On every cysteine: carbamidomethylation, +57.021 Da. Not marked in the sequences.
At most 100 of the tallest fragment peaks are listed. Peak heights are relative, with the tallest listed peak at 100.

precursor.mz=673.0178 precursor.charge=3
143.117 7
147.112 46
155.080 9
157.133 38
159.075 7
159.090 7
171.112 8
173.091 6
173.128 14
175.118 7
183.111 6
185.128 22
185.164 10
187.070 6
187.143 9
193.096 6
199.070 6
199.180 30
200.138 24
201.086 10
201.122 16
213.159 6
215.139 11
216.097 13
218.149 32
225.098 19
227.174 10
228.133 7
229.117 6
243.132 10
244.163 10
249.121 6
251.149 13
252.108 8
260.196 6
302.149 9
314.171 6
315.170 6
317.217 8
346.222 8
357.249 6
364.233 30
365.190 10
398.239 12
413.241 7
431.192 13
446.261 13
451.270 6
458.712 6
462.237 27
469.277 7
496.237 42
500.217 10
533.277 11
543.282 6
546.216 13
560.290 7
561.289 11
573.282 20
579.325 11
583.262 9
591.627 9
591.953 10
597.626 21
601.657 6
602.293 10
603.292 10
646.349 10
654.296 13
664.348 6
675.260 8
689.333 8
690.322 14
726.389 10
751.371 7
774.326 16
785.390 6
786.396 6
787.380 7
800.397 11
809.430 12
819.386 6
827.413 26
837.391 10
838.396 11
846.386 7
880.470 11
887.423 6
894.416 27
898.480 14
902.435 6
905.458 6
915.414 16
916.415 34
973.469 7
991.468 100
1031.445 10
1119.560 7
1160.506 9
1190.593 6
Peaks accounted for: 147.11 y1 +K, 218.15 y2 +A, 317.22 y3 +V, 446.26 y4 +E, 561.29 y5 +D, 690.32 y6 +E, 837.39 y7 +F, 894.42 y8 +G, 991.47 y9 +P, 496.24 y9++, 1119.56 y10 +K, 560.29 y10++, 1190.59 y11 +A, 827.41 y15++, 597.63 y16+++ +H, 227.17 b2 +IL, 364.23 b3 +H, 451.27 b4 +S, 579.33 b5 +Q, 726.39 b6 +F, 898.48 b8 +TA, 786.40 b14++, 200.14 y2-H2O, 201.12 y2-NH3, 543.28 y5-H2O, 819.39 y7-H2O, 973.47 y9-H2O, 887.42 y16-NH3++, 346.22 b3-H2O, 809.43 b7-H2O, 880.47 b8-H2O, 199.18 a2, 143.12 internal-VA-CO, 155.08 internal-PG, 171.11 internal-VA, 173.09 internal-TA, 216.10 internal-SQ, 225.10 internal-HS, 229.12 internal-EV, 249.12 internal-FT, 251.15 internal-LH, 302.15 internal-PGF, 398.24 internal-TAKP, 431.19 internal-PGFE, 546.22 internal-PGFED, 675.26 internal-PGFEDE, 838.40 y7 13C
ID: ILHSQFTAKPGFEDEVAK
Estimated probability: 99%
Could also be: none
Mods: none
Elemental formula: C92H141N23O28
Monoisotopic mass: 2016.0316 Da
Matched intensity: 57%
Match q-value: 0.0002
Neutral mass: 2016.032 Da
Order taken from the database: none

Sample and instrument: Recorded for this sample: organism: Homo sapiens; material: dental calculus (archaeological). Digest: trypsin. These are HCD spectra acquired on Q Exactive Plus.